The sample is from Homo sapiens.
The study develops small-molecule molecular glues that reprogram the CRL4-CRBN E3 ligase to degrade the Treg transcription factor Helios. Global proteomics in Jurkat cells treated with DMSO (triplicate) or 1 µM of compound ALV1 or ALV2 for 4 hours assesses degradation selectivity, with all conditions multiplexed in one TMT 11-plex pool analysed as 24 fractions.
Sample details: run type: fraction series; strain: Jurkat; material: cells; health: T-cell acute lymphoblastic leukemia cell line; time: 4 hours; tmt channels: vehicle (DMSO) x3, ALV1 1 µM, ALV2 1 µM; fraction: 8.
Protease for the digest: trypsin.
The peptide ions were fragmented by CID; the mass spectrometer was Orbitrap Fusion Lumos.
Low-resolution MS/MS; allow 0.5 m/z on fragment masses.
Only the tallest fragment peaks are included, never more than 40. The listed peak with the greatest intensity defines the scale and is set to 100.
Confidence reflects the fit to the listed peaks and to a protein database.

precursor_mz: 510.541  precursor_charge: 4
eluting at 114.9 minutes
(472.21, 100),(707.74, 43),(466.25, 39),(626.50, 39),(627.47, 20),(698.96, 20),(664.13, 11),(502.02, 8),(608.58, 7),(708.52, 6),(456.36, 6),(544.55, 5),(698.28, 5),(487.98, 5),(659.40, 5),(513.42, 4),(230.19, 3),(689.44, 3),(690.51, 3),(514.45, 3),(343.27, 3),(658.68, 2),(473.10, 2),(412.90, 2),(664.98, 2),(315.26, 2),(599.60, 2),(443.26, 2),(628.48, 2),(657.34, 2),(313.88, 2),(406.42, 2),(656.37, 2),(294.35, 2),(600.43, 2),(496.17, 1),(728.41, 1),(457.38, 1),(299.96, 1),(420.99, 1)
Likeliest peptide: [+229.1629]-ILGIPTQLYSHHFQR
Confidence: confident
PTMs: a TMT 6/10/11-plex tag on the N-terminus
Intensity explained: 61%
Bond coverage: 6 of 14
Labelled peaks: 315.26 a1, 343.27 b1, 456.36 b2, 457.38 b2 isotope, 472.21 y11+++, 487.98 y7++, 513.42 b3, 544.55 y8++, 626.50 b4, 627.47 b4 isotope, 707.74 y11++